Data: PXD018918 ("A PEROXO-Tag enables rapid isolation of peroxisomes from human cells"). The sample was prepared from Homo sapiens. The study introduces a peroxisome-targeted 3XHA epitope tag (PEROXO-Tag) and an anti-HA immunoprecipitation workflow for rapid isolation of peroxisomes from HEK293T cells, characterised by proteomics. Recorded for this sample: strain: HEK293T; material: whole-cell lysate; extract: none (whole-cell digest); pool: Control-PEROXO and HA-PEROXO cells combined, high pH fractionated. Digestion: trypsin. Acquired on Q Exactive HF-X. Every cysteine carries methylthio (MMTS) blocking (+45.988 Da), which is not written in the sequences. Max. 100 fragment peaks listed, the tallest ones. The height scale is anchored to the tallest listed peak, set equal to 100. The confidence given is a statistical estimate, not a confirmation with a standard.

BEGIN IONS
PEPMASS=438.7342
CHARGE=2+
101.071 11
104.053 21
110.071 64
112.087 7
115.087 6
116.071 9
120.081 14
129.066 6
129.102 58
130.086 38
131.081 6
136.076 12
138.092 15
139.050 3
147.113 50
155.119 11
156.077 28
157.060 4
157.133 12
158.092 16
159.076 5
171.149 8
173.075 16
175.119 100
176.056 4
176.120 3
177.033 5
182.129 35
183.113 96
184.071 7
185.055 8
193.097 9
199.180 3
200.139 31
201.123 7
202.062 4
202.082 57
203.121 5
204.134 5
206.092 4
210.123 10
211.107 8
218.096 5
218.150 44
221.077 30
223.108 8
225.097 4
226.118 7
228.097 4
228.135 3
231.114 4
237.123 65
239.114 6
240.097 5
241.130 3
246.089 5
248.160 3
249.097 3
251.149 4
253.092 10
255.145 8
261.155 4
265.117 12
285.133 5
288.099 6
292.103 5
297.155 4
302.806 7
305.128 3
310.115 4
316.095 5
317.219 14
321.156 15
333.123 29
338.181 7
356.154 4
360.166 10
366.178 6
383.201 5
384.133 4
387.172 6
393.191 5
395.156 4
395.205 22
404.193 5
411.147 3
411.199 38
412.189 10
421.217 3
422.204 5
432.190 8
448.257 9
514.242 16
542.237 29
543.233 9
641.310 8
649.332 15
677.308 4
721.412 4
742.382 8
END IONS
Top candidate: QVSNMVAK (confident, 99%)
Modified residues: none
Error: +0.4 ppm
Explained intensity: 31%
Bonds covered: 5 of 7
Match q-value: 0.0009
Source protein: DNA-dependent protein kinase catalytic subunit (PRKDC, P78527)
Species: Homo sapiens
Residues whose order the peaks leave open: Q1-V2, S3-N4
Peaks accounted for: 101.07 (a1), 104.05 (M immonium), 129.10 (y1-H2O), 130.09 (y1-NH3), 147.11 (y1), 200.14 (a2), 201.12 (y2-NH3), 210.12 (b2-H2O), 211.11 (b2-NH3), 218.15 (y2), 228.14 (b2), 297.16 (b3-H2O), 317.22 (y3), 333.12 (int(SNM)), 411.20 (b4-H2O), 432.19 (int(VSNM)), 448.26 (y4), 542.24 (b5-H2O), 641.31 (b6-H2O), 649.33 (y6)